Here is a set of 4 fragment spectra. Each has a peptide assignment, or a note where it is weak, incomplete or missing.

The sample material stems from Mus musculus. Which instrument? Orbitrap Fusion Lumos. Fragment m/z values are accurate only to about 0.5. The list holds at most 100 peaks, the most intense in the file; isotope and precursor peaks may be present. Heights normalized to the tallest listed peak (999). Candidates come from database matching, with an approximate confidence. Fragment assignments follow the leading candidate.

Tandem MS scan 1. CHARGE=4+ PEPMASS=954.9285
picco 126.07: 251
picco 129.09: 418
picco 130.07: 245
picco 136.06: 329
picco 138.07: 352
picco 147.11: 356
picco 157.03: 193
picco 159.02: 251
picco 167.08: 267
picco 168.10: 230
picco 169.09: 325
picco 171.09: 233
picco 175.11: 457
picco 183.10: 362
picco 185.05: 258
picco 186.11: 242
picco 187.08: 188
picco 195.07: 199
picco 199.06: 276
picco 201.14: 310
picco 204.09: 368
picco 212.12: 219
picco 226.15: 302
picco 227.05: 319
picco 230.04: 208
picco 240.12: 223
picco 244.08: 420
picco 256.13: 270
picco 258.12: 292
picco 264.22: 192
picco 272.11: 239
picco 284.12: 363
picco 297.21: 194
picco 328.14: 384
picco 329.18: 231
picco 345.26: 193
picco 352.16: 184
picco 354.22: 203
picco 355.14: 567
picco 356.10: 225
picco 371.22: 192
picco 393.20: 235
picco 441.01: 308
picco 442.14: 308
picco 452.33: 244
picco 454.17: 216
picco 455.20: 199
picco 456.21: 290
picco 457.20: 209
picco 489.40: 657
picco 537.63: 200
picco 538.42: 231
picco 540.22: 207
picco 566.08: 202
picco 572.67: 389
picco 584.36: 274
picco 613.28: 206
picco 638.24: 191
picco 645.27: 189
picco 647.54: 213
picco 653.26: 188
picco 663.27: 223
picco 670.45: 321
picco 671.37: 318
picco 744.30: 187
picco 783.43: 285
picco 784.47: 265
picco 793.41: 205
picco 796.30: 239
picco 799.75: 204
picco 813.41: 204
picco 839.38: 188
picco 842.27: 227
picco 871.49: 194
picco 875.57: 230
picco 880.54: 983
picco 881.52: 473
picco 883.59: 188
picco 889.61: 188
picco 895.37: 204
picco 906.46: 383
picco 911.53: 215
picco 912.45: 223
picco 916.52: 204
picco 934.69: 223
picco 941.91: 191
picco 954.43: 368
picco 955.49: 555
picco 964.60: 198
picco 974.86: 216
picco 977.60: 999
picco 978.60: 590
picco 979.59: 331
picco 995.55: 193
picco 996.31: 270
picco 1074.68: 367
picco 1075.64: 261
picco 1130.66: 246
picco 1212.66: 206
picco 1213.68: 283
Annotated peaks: nothing assigned
Plausible peptides: unidentified

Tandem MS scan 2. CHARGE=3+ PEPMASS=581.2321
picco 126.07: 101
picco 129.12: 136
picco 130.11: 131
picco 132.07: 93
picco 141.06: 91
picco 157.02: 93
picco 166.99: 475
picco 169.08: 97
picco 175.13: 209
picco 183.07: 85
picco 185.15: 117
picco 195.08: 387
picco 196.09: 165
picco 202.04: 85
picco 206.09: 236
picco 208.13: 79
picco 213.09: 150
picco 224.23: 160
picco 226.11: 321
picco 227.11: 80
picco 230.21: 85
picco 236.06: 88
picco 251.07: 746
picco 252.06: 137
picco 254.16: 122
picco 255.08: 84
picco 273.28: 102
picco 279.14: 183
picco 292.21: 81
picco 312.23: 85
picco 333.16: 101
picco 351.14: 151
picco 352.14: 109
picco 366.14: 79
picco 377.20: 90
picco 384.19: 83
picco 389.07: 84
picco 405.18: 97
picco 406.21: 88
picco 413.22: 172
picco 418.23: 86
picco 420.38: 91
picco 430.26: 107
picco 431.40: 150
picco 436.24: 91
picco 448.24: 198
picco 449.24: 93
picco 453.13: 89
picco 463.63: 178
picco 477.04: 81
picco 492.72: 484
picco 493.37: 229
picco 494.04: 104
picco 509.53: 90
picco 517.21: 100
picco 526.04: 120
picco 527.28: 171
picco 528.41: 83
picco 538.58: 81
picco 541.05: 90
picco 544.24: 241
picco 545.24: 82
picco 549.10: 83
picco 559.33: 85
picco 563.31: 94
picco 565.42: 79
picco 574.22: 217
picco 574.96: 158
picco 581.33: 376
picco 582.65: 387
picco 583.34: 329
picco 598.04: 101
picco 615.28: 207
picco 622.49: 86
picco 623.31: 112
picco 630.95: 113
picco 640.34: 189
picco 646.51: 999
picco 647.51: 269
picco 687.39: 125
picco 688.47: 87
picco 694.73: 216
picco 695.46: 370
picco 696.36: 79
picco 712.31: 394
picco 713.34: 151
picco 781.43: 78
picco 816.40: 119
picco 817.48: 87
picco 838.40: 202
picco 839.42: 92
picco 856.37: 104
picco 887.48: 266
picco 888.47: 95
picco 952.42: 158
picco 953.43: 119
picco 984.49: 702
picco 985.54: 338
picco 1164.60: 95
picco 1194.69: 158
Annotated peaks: y1 at 175.13 | y2 at 312.23 | y3 at 413.22 | y4 at 544.24 | y5 at 615.28 | y6 at 712.31 | y9++ at 526.04 | y10++ at 583.34 | b2 at 279.14 | b3 at 366.14 | y7-H3PO4 at 781.43 | y8-H3PO4 at 838.40 | a2 at 251.07 | y4 isotope at 545.24 | y6 isotope at 713.34 | y8-H3PO4 isotope at 839.42
Plausible peptides: {"MFSNPDNGS[+79.9663]PAMTHR": "99%"}
Molecular formula: C68H105N22O26PS2; Mass error: -0.3 ppm; Source protein: Electrogenic sodium bicarbonate cotransporter 1 (Slc4a4, O88343); Organism: Mus musculus

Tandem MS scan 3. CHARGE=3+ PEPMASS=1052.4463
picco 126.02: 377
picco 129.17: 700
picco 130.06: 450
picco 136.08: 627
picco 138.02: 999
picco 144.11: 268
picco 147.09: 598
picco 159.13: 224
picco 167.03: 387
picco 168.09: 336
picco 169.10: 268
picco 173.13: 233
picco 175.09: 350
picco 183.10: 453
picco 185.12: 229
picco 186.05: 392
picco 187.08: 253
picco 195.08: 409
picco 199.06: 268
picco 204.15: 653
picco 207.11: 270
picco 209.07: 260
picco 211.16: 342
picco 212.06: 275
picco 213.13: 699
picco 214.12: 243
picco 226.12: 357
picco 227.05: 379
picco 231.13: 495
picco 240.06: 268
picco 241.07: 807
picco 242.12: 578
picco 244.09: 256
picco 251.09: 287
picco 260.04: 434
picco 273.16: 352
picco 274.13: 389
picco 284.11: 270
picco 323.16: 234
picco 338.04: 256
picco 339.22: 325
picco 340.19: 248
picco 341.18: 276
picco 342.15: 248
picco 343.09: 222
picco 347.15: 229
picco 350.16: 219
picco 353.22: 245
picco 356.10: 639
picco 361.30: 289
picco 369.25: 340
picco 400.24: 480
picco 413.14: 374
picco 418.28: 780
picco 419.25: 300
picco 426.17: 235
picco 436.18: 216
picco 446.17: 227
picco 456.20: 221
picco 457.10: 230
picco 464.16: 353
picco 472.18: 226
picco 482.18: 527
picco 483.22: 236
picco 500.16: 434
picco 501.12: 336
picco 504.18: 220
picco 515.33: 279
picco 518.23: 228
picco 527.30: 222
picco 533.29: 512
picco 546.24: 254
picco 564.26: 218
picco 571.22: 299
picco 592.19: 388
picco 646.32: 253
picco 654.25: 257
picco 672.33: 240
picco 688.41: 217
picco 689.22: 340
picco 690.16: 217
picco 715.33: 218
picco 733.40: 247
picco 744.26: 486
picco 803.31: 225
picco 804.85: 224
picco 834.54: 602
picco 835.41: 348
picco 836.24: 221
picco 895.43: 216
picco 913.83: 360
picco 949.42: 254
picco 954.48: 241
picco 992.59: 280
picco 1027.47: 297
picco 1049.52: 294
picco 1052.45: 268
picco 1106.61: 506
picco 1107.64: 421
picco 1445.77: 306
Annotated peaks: nothing assigned
Plausible peptides: no reliable match

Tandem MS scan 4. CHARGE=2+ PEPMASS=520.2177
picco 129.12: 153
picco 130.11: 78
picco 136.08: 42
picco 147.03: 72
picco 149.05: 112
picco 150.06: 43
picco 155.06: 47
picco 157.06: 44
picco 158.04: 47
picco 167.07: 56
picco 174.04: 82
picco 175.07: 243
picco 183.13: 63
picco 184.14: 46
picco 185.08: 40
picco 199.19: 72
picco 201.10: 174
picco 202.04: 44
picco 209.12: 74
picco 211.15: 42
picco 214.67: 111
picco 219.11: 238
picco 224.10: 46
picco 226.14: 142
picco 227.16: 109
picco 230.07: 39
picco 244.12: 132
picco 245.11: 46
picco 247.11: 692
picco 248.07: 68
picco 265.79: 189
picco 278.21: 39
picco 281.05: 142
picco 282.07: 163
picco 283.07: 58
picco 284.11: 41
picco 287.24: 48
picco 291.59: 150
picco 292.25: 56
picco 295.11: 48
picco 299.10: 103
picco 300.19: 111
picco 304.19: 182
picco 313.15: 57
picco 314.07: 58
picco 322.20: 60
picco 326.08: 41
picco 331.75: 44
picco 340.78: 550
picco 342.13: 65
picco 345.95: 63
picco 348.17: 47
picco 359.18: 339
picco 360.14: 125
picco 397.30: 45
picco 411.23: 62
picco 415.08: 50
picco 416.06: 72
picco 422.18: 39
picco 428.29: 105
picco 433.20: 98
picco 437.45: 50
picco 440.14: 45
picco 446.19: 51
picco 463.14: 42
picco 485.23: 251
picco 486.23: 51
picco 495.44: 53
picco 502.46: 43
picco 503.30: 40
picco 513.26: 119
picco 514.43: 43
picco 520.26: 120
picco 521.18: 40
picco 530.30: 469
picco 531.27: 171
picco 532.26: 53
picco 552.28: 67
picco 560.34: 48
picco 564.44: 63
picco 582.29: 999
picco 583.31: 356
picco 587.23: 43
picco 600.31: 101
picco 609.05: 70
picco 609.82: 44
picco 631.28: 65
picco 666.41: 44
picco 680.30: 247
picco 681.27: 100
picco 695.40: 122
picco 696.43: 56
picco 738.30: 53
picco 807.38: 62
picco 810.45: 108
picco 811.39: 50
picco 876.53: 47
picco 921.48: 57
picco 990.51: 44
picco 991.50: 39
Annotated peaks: y1 at 175.07 | y3 at 359.18 | y6++ at 340.78 | b2 at 247.11 | b3 at 360.14 | b6 at 681.27 | y1-H2O at 157.06 | y2-H2O at 244.12 | y4-H3PO4 at 428.29 | y4-H3PO4++ at 214.67 | y5-H3PO4 at 485.23 | y6-H3PO4 at 582.29 | y7-H3PO4 at 695.40 | y8-H3PO4 at 810.45 | a2 at 219.11 | y6 or b7-H3PO4 at 680.30 | y7-H3PO4 isotope at 696.43 | y8-H3PO4 isotope at 811.39
Plausible peptides: {"MDLPGS[+79.9663]PSR": "95%", "MDLPGSPS[+79.9663]R": "5%"}
The fragments leave the site open.
Molecular formula: C39H67N12O17PS; Mass error: +0.3 ppm; Source protein: Tau-tubulin kinase 1 (Ttbk1, Q6PCN3); Organism: Mus musculus